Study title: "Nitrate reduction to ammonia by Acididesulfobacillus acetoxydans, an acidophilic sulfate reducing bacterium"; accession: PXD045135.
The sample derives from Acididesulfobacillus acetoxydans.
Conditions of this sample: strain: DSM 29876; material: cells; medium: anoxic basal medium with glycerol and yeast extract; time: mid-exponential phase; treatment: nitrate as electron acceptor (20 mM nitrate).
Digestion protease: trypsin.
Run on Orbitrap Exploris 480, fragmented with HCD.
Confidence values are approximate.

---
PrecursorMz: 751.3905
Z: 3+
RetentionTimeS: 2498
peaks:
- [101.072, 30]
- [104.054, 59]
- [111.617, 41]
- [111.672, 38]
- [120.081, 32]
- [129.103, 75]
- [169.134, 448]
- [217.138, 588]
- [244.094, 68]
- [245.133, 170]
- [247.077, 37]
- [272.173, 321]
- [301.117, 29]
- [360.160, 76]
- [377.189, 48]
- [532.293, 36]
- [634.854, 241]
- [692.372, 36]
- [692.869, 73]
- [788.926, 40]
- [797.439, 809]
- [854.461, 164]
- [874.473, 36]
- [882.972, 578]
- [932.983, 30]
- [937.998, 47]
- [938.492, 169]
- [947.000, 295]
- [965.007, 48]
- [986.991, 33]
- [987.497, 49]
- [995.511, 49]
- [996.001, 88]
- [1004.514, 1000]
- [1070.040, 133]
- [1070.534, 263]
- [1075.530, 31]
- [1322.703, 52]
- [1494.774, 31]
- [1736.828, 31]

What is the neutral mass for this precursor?
The neutral mass is 2251.150 Da, from (m/z − 1.00728) × 3.

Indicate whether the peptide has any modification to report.
None to report.

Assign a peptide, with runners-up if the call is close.
LMDQGNPLDLLERELNEPR (high)

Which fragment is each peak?
m/z 1004.51: y17 2+
m/z 797.44: y13 2+
m/z 217.14: a2
m/z 882.97: y15 2+
m/z 272.17: y2
m/z 947.00: y16 2+
m/z 1070.53: y18 2+ isotope
m/z 634.85: y10 2+
m/z 245.13: b2
m/z 938.49: y16-NH3 2+
m/z 854.46: y14 2+
m/z 1070.04: y18 2+
m/z 996.00: y17-NH3 2+
m/z 360.16: b3
m/z 244.09: int(DQ)
m/z 104.05: M immonium
m/z 995.51: y17-H2O 2+
m/z 938.00: y16-H2O 2+
m/z 788.93: y13-NH3 2+
m/z 247.08: int(MD)
m/z 692.37: y11 2+
m/z 101.07: Q immonium
m/z 301.12: int(DQG)

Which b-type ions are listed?
b2 and b3.